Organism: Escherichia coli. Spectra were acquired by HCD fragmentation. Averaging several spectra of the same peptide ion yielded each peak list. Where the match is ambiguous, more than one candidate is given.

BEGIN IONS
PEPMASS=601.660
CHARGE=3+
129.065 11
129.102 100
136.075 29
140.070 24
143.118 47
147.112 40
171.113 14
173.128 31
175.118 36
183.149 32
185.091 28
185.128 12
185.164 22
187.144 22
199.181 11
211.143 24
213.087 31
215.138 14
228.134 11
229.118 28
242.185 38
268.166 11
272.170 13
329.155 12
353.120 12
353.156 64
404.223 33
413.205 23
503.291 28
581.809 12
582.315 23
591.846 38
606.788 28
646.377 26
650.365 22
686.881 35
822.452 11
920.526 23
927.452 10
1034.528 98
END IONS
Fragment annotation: 175.12 (y1+) | 404.22 (y3+) | 503.29 (y4+) | 650.37 (y5+) | 822.45 (y7+) | 1034.53 (y9+) | 581.81 (y10++) | 686.88 (y12++) | 213.09 (b2-H2O+) | 413.21 (b4-H2O+)
Assignment: ETVTPIKPDATFVTQR
Assignment confidence: firm
Competing matches: none
Calculated mass: 1801.9574 Da | Explained intensity: 29% | From protein: D-alanyl-D-alanine carboxypeptidase DacC (dacC, P08506) | Protein positions: 286-301 | Taxon: Escherichia coli